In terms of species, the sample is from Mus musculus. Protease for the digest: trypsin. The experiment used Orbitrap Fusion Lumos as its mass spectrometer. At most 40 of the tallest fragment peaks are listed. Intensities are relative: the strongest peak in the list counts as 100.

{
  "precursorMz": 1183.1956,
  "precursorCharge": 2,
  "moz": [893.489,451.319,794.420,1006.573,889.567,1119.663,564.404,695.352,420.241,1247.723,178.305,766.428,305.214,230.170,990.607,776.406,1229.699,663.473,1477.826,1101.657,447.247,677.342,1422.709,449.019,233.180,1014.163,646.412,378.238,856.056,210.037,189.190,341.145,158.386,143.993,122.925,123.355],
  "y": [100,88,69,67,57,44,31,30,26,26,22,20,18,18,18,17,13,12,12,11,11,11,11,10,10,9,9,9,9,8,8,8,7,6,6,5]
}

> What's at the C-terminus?
K, lysine.

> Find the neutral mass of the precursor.
Take the m/z, subtract 1.00728, multiply what remains by 2, and you get 2364.377 Da.

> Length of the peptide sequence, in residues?
Residue count: 16.

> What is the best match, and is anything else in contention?
[TMTpro]-DSTSVVLIQQTPEVIK[TMTpro], 99%

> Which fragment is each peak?
| m/z | ion |
|---|---|
| 305.214 | cleaved tag |
| 420.241 | b1 |
| 451.319 | y1 |
| 564.404 | y2 |
| 663.473 | y3 |
| 677.342 | b4-H2O |
| 695.352 | b4 |
| 766.428 | a5 |
| 776.406 | b5-H2O |
| 794.420 | b5 |
| 889.567 | y5 |
| 893.489 | b6 |
| 990.607 | y6 |
| 1006.573 | b7 |
| 1101.657 | b8-H2O |
| 1119.663 | b8 |
| 1229.699 | b9-H2O |
| 1247.723 | b9 |

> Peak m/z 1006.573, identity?
Identity of m/z 1006.573: b7 - the first 7 residues (DSTSVVL), charge 1+.